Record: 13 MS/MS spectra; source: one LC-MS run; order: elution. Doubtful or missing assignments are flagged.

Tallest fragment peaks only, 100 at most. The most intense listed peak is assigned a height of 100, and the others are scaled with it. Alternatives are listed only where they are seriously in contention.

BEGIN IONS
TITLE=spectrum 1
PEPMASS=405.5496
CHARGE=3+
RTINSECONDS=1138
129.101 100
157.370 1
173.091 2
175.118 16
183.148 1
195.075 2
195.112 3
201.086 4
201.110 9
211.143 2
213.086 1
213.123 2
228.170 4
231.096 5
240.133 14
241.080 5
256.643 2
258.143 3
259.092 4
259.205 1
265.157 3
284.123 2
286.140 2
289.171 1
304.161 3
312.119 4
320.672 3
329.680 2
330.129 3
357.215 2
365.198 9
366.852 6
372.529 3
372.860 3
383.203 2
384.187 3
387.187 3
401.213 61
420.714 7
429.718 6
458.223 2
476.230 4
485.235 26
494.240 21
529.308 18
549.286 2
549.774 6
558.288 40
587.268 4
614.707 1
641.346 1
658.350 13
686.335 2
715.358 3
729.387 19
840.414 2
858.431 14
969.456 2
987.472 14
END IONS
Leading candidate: VKEEAEKPER
Confidence: 0.99
Modified residues: none
Peak assignments: 173.091: internal-EA-CO; 175.118: y1; 201.086: internal-EA; 201.110: y3 2+; 211.143: b2-NH3; 228.170: b2; 231.096: internal-EE-CO; 240.133: internal-KE-H2O; 241.080: internal-EE-H2O; 256.643: y4-NH3 2+; 258.143: internal-KE; 259.092: internal-EE; 265.157: y4 2+; 304.161: y2; 312.119: internal-EEA-H2O; 320.672: y5-H2O 2+; 329.680: y5 2+; 330.129: internal-EEA; 357.215: b3; 365.198: y6 2+; 372.529: y9 3+; 372.860: y9 3+ isotope; 383.203: y3-H2O; 384.187: y3-NH3; 387.187: internal-KEE; 401.213: y3; 420.714: y7-H2O 2+; 429.718: y7 2+; 458.223: internal-KEEA; 485.235: y8-H2O 2+; 494.240: y8 2+; 529.308: y4; 549.286: y9-H2O 2+; 549.774: y9-NH3 2+; 558.288: y9 2+; 658.350: y5; 686.335: b6; 729.387: y6; 840.414: y7-H2O; 858.431: y7; 969.456: y8-H2O; 987.472: y8

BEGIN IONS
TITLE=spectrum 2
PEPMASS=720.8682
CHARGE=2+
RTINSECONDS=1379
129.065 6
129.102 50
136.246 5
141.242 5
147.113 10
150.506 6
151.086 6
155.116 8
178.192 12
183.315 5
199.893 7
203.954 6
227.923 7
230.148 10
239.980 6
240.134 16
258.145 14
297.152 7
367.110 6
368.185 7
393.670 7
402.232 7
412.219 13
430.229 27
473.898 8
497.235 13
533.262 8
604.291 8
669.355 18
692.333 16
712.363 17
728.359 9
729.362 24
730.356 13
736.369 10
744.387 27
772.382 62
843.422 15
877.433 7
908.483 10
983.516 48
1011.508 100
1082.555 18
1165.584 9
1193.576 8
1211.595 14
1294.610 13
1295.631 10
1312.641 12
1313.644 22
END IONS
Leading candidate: KTEAPAAPAAQET[Formyl]K
Confidence: 0.90
Modified residues: formylation on T13
Peak assignments: 129.102: y1-H2O; 147.113: y1; 230.148: b2; 240.134: internal-APA; 258.145: y2-H2O; 402.232: a4; 412.219: b4-H2O; 430.229: b4; 497.235: internal-PAAQE; 533.262: y4; 604.291: y5; 669.355: b7; 712.363: precursor-NH3 2+; 772.382: y7; 843.422: y8; 908.483: b10; 1011.508: y10; 1082.555: y11; 1165.584: b12; 1193.576: y12-H2O; 1211.595: y12; 1294.610: b13; 1295.631: y13-NH3; 1312.641: y13

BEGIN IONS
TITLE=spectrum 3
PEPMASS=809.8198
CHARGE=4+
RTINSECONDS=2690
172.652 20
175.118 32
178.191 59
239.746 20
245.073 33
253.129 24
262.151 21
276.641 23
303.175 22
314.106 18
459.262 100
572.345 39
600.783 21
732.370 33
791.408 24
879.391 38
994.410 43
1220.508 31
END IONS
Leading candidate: EDKEDEEDEEDDDVSHVDEEDC[Carbamidomethyl]LGVQR as its M+1 isotope
Confidence: 0.90
Modified residues: carbamidomethylation on C22
Peak assignments: 175.118: y1; 245.073: b2; 303.175: y2; 459.262: y4; 572.345: y5; 732.370: y6; 879.391: y15 2+; 994.410: y17 2+; 1220.508: y10

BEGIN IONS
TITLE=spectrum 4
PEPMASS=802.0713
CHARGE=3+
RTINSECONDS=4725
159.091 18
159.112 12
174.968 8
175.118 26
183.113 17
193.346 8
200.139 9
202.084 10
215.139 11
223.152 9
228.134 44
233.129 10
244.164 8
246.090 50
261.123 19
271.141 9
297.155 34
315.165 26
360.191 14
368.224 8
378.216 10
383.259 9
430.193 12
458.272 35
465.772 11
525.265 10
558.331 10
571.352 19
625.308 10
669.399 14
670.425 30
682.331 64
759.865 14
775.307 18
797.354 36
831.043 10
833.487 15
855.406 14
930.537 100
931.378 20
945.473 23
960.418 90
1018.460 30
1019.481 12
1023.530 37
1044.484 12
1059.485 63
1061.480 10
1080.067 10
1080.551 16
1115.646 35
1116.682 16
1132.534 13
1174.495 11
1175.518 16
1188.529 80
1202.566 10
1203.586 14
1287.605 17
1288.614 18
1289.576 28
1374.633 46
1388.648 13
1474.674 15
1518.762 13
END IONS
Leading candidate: no reliable match

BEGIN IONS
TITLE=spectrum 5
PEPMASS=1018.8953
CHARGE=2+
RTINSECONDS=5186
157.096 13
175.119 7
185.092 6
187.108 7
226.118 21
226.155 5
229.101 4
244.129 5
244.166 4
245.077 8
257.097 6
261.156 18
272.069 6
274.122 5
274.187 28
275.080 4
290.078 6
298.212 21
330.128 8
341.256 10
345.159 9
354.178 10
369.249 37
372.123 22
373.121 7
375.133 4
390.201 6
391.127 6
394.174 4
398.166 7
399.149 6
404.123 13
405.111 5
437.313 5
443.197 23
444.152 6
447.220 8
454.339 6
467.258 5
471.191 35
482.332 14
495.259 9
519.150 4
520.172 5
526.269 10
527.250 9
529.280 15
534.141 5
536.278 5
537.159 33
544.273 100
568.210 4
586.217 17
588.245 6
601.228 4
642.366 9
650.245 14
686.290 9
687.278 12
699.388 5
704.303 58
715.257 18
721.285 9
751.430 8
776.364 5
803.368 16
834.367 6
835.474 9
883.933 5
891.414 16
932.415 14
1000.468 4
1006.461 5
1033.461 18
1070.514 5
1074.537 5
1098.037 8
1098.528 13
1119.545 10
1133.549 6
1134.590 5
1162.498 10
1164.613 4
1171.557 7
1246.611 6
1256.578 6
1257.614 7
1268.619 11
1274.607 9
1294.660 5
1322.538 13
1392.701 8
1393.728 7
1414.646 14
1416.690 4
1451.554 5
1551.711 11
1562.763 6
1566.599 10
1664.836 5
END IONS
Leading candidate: C[Pyro-carbamidomethyl]LDVDEC[Carbamidomethyl]ETEVC[Carbamidomethyl]PGENK
Confidence: 0.75
Peak assignments: 229.101: a2; 244.129: y2-NH3; 257.097: b2; 261.156: y2; 330.128: internal-DVD; 372.123: b3; 373.121: internal-C[Carbamidomethyl]ET-H2O; 390.201: y3; 391.127: internal-C[Carbamidomethyl]ET; 398.166: internal-PGEN; 443.197: a4; 444.152: internal-C[Carbamidomethyl]PGE; 447.220: y4; 471.191: b4; 520.172: internal-EC[Carbamidomethyl]ET; 527.250: y5-NH3; 544.273: y5; 568.210: b5-H2O; 586.217: b5; 686.290: y6-H2O; 687.278: y6-NH3; 704.303: y6; 715.257: b6; 803.368: y7; 932.415: y8; 1033.461: y9; 1162.498: y10; 1322.538: y11; 1566.599: y13

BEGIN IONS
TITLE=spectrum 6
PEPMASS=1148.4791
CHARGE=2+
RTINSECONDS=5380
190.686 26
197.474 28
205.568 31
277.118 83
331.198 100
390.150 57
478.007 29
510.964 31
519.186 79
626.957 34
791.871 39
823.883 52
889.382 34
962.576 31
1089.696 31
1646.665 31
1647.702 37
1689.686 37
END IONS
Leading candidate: C[Pyro-carbamidomethyl]VFEMPNENDKLNDM[Oxidation]EPSK
Confidence: 0.35
Peak assignments: 277.118: internal-FE; 331.198: y3; 390.150: b3; 519.186: b4; 791.871: y14-CH4SO 2+; 823.883: y14 2+; 889.382: y15 2+; 1689.686: b14

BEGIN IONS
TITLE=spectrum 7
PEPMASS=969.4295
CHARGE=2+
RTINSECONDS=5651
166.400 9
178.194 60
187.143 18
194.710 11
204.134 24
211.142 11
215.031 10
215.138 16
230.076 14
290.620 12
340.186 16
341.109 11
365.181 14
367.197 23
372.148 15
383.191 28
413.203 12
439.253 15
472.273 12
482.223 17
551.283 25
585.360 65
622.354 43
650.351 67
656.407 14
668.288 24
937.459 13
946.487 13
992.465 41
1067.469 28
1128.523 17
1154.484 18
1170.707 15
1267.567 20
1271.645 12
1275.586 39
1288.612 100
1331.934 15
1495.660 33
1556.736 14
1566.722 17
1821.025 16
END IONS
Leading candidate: AANDAGYFN[Ammonia-loss]DEMAPIEVK
Confidence: 0.35
Peak assignments: 372.148: b4; 585.360: y5; 656.407: y6; 1128.523: y10; 1275.586: y11; 1495.660: y13; 1566.722: y14

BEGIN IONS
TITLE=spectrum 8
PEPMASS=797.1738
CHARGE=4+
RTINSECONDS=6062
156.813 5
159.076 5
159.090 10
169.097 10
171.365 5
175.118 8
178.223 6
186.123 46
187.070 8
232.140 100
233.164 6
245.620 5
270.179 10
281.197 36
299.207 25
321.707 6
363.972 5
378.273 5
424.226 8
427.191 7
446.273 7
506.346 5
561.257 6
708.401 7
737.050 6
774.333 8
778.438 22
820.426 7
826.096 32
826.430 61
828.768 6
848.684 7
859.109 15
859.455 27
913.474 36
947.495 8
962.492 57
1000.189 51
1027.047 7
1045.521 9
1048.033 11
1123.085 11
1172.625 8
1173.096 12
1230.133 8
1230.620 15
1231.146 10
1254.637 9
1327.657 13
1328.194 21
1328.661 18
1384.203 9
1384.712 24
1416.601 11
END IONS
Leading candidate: GKLFYVPQRPYMTLGTLRDQVIYPDGR as its M+2 isotope
Confidence: 0.90
Modified residues: none
Peak assignments: 159.076: internal-GT; 169.097: b2-NH3; 175.118: y1; 186.123: b2; 232.140: y2; 281.197: b3-H2O; 299.207: b3; 427.191: y4-NH3; 446.273: b4; 708.401: b6; 826.096: y21 3+; 826.430: y21 3+ isotope; 859.109: y22 3+; 913.474: y23 3+; 947.495: y8; 962.492: y24 3+; 1000.189: y25 3+; 1048.033: y18 2+; 1230.133: y21-NH3 2+

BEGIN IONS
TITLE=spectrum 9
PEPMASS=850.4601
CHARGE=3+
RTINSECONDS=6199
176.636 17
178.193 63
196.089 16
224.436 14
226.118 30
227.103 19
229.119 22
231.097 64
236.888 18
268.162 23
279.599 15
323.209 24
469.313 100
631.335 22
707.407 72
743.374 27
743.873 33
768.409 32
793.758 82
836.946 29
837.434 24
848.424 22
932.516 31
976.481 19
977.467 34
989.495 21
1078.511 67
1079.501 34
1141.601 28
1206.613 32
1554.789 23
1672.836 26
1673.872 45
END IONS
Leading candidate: VAPPGLTQIPQIQKTEISFRPND
Confidence: 0.90
Modified residues: none
Peak assignments: 268.162: b3; 793.758: y21 3+; 836.946: y14 2+; 848.424: y7; 977.467: y8; 1078.511: y9; 1141.601: y20 2+; 1206.613: y10; 1672.836: y14

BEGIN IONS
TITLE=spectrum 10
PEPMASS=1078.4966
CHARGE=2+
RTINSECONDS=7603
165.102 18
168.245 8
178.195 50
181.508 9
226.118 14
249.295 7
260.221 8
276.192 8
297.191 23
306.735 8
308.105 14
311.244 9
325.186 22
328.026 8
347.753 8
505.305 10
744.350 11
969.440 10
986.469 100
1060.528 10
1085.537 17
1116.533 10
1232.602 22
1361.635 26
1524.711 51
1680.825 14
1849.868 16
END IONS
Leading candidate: FC[Carbamidomethyl]PAGVYEFVPVEQGD[Dehydrated]GFR
Confidence: 0.35
Alternative assignments: FC[Carbamidomethyl]PAGVYEFVPVE[Dehydrated]QGDGFR, probability 0.05
Localization is not certain.
Peak assignments (best match): 226.118: internal-PAG; 308.105: b2; 325.186: internal-PAGV; 969.440: y9-NH3; 986.469: y9; 1085.537: y10; 1232.602: y11; 1361.635: y12; 1524.711: y13; 1680.825: y15

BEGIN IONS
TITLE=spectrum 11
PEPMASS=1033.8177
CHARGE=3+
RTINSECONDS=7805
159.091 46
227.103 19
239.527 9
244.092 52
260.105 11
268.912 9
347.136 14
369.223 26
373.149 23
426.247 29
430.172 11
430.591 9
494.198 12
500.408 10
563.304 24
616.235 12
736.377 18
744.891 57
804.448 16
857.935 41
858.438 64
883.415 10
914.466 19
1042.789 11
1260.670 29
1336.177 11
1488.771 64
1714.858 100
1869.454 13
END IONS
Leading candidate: DQWGEYSC[Carbamidomethyl]VFLPEPMGTANIQLHGPPR
Confidence: 0.90
Modified residues: carbamidomethylation on C8
Peak assignments: 159.091: W immonium; 227.103: internal-PE; 244.092: b2; 260.105: internal-C[Carbamidomethyl]V; 347.136: internal-SC[Carbamidomethyl]V; 369.223: y3; 373.149: internal-WGE; 426.247: y4; 430.172: b3; 563.304: y5; 616.235: b5; 736.377: y14-NH3 2+; 744.891: y14 2+; 804.448: y7; 857.935: y16 2+; 858.438: y16 2+ isotope; 914.466: y17 2+; 1260.670: y12; 1488.771: y14; 1714.858: y16

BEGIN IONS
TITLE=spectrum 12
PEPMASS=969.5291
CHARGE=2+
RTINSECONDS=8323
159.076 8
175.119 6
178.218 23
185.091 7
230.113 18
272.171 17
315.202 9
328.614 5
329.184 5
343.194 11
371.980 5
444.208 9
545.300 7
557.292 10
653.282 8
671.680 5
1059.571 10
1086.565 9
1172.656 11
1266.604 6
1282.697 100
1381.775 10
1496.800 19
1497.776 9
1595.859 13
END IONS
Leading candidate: TGAIVDVPVGEELLGRVVD
Confidence: 0.90
Modified residues: none
Peak assignments: 159.076: b2; 230.113: b3; 315.202: a4; 343.194: b4; 545.300: y5; 557.292: b6; 1086.565: y10; 1282.697: y12; 1381.775: y13; 1496.800: y14; 1595.859: y15

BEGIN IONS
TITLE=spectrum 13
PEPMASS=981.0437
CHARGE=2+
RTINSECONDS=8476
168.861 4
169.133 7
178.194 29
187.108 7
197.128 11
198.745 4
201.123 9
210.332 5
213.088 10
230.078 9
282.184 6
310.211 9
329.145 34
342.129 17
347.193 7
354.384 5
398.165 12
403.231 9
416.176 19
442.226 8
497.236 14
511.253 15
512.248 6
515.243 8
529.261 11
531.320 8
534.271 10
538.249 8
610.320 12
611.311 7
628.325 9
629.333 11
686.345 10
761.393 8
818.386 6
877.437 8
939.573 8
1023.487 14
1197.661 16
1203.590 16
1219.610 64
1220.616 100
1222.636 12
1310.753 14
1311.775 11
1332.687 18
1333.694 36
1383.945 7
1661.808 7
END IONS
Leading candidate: PDEPVLLEEPVVLALAEK
Confidence: 0.90
Modified residues: none
Peak assignments: 213.088: b2; 342.129: b3; 347.193: y3; 531.320: y5; 538.249: b5; 939.573: y9; 1197.661: y11; 1310.753: y12

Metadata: The analysed material came from Homo sapiens. Recorded for this sample: material: retinal pigment epithelium, organelle-enriched fraction; clinical group: no AMD (Minnesota Grading System stage 1). Enzyme: trypsin. Instrument for these spectra: Orbitrap Fusion Lumos.